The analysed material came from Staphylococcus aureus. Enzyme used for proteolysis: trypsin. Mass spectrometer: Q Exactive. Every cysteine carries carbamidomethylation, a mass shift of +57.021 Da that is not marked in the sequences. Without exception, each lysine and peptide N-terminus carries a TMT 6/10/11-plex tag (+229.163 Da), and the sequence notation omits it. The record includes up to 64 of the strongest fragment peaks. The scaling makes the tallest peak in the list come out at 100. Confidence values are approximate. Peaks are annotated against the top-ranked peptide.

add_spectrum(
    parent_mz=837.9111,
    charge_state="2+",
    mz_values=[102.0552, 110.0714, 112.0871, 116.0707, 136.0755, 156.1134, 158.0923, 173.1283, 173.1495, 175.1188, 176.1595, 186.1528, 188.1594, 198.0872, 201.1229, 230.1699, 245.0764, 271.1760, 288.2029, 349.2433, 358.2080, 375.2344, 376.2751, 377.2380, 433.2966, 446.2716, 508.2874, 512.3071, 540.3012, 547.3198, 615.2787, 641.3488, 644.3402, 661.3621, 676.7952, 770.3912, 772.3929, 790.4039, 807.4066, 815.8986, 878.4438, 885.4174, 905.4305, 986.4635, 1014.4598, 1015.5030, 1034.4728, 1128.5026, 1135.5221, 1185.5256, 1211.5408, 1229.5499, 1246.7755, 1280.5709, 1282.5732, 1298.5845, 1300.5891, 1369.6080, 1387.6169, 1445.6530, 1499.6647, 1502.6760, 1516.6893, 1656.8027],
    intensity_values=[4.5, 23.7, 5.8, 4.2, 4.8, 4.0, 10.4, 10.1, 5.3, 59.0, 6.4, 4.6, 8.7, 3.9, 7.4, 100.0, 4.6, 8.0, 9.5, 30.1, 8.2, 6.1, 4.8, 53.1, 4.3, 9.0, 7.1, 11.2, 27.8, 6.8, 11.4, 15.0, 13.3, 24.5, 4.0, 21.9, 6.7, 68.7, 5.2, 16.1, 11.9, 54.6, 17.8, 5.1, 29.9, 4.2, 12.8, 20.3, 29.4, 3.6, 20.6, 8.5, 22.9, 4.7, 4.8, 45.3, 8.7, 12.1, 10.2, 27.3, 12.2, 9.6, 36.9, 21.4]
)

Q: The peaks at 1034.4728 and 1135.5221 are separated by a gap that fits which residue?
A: The spacing of 101.0493 matches threonine (T), whose residue mass is 101.0477.

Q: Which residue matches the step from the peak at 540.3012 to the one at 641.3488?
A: The spacing comes out at 101.0476. That corresponds to threonine (T), residue mass 101.0477.

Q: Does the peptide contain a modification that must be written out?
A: No modification to report.

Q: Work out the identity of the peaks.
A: y(1) +R 175.1188, y(2) +I 288.2029, y(3) +S 375.2344, y(4) +A 446.2716, y(5) +T 547.3198, y(6) +N 661.3621, y(7) +E 790.4039, y(8) +D 905.4305, y(9) +E 1034.4728, y(10) +T 1135.5221, y(11) +Y 1298.5845, b(1) +F 377.2380, b(2) +Y 540.3012, b(3) +T 641.3488, b(4) +E 770.3912, b(5) +D 885.4174, b(6) +E 1014.4598, b(7) +N 1128.5026, b(8) +T 1229.5499, b(9) +A 1300.5891, b(10) +S 1387.6169, y(1)-NH3 158.0923, y(2)-NH3 271.1760, y(3)-NH3 358.2080, y(6)-NH3 644.3402, y(7)-H2O 772.3929, y(11)-H2O 1280.5709, b(8)-H2O 1211.5408, b(9)-H2O 1282.5732, b(10)-H2O 1369.6080, a(1) 349.2433, a(2) 512.3071, a(6) 986.4635, internal SI-CO 173.1283, internal SI 201.1229, internal ED 245.0764, imm(E) 102.0552, imm(R-NH3) 112.0871, imm(Y) 136.0755, whole tag 230.1699

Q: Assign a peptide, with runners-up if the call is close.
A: FYTEDENTASIR
P(correct): 0.99

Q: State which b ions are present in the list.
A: b1, b2, b3, b4, b5, b6, b7, b8, b9 and b10.

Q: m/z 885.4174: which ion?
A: You are looking at b(5) at m/z 885.4174, which corresponds to the first 5 residues (FYTED), charge 1+.

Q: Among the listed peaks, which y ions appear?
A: y1, y2, y3, y4, y5, y6, y7, y8, y9, y10 and y11.